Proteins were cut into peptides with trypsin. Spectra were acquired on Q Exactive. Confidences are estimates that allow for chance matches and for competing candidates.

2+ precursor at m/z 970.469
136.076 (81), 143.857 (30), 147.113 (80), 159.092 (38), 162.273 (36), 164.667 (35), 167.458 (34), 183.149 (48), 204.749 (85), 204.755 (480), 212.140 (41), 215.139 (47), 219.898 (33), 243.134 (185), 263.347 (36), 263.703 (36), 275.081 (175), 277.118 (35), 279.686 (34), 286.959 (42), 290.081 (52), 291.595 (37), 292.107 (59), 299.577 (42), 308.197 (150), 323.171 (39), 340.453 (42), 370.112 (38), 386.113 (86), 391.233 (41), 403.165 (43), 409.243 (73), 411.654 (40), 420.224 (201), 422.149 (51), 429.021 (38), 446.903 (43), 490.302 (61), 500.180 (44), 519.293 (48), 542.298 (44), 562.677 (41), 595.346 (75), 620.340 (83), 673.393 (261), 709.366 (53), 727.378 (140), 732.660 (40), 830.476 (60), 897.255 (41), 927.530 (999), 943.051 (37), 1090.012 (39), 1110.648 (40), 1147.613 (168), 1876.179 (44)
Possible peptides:
1) IEC(+57.02)NFEGYPPITVSWK: 99%
Chemical formula: C90H130N20O26S
Intensity explained: 54%
Bond coverage: 9 of 15
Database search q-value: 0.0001
Neutral mass: 1938.923 Da
Order not shown by the fragments: I1-E2, N4-E6, G7-Y8, P10-I11, S14-W15
Assigned peaks:
| m/z | ion |
|---|---|
| 136.076 | Y immonium |
| 147.113 | y1+ |
| 159.092 | W immonium |
| 215.139 | a2+ |
| 243.134 | b2+ |
| 275.081 | internal C(+57.02)N |
| 277.118 | internal FE |
| 290.081 | internal EC(+57.02) |
| 308.197 | internal PPI |
| 403.165 | b3+ |
| 409.243 | internal PPIT |
| 420.224 | y3+ |
| 422.149 | internal C(+57.02)NF |
| 500.180 | b4-NH3+ |
| 519.293 | y4+ |
| 595.346 | internal PPITVS |
| 620.340 | y5+ |
| 830.476 | y7+ |
| 927.530 | y8+ |
| 1147.613 | y10+ |